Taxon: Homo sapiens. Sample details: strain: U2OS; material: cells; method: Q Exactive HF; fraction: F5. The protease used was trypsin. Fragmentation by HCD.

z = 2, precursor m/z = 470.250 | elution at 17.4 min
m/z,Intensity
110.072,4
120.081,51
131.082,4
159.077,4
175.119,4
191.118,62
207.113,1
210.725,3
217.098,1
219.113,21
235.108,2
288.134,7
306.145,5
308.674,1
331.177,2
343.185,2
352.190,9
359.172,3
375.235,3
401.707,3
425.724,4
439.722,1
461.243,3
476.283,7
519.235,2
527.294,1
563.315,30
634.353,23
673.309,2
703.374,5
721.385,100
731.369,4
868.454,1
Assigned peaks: {"y7": 721.385, "a2": 191.118, "imm. F": 120.081, "y5": 563.315, "y6": 634.353, "b2": 219.113, "y7-H2O++": 352.190, "y4": 476.283, "b3-H2O": 288.134, "y7-H2O": 703.374, "b3": 306.145, "y8-H2O++": 425.724, "y1": 175.119, "int(SA-CO)": 131.082, "int(SA)": 159.077, "y3": 375.235, "parent-H2O++": 461.243, "b4-H2O": 359.172, "int(FS)": 235.108, "y8": 868.454, "int(FS-CO)": 207.113, "int(FS-H2O)": 217.098, "y6-H2O++": 308.674}
Proposed peptide: AFSASTSLR
Reliability: confident, 99%
Modified residues: none
Elemental formula: C40H66N12O14
Monoisotopic mass: 938.4821 Da
Matched intensity: 94%
Protein match: Zinc finger protein 799 (ZNF799, Q96GE5)
Position in protein: 289-297
Measured neutral mass: 938.485 Da
Order taken from the database: S7-L8